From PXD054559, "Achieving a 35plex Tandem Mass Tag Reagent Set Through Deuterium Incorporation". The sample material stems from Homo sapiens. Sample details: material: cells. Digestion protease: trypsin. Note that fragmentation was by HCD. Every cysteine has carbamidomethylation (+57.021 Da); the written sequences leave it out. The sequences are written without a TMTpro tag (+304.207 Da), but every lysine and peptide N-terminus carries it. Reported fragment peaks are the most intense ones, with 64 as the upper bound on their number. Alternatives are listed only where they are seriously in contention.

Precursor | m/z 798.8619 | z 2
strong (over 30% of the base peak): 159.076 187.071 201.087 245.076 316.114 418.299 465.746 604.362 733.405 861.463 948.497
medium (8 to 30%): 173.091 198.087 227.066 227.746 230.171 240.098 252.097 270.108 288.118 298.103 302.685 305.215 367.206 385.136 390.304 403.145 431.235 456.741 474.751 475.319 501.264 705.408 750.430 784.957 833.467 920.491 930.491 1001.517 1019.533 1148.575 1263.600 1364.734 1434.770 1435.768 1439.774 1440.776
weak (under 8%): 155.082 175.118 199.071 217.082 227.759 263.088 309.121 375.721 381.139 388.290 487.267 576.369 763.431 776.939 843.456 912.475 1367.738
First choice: IGEEQSAEDAED
Match confidence: high, 99%
Not ruled out: -
PTMs: only the fixed ones
Molecular formula: C58[13C]7H102N14[15N]2O30
Monoisotopic mass: 1595.7123 Da
Backbone bonds with an ion: 10 of 11
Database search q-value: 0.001
Species: Homo sapiens
Measured neutral mass: 1595.709 Da
Interpreted peaks: 604.36 = b3+ | 733.41 = b4+ | 245.08 = y2-H2O+ | 418.30 = b1+ | 861.46 = b5+ | 201.09 = int. AE | 159.08 = int. SA | 316.11 = y3-H2O+ | 948.50 = b6+ | 187.07 = int. GE | 173.09 = int. AE-CO | 475.32 = b2+ | 930.49 = b6-H2O+ | 305.22 = intact tag | 1019.53 = b7+ | 1263.60 = b9+ | 403.15 = int. SAED | 390.30 = a1+ | 833.47 = a5+ | 1148.58 = b8+ | 1001.52 = b7-H2O+ | 288.12 = int. SAE | 705.41 = a4+ | 270.11 = int. SAE-H2O | 576.37 = a3+ | 263.09 = y2+ | 843.46 = b5-H2O+